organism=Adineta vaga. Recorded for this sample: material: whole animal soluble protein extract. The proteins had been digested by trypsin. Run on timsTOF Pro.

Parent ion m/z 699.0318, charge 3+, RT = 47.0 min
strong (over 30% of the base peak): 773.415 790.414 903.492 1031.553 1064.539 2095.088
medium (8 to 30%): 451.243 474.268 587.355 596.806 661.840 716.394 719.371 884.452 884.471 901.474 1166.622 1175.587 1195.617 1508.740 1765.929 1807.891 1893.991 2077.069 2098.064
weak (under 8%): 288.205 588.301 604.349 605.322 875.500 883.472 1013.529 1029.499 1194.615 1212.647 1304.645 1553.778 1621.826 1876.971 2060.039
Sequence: KKFEADAIQYQGEIADIR
Confidence in the match: almost certain
PTMs: none; Formula: C93H147N25O30
Peak annotations:
288.205: y2 +IR
474.268: y4 +AD
587.355: y5 +I
716.394: y6 +E
773.415: y7 +G
901.474: y8 +Q
451.243: y8^2
1064.539: y9 +Y
596.806: y10^2 +Q
604.349: b5
719.371: b6 +D
790.414: b7 +A
903.492: b8 +I
1031.553: b9 +Q
1194.615: b10 +Y
661.840: b11^2 +Q
1508.740: b13 +GE
1621.826: b14 +I
1807.891: b16 +AD
883.472: y8-H2O
884.452: y8-NH3
1175.587: y10-NH3
1013.529: b9-H2O
875.500: a8
1166.622: a10
2095.088: precursor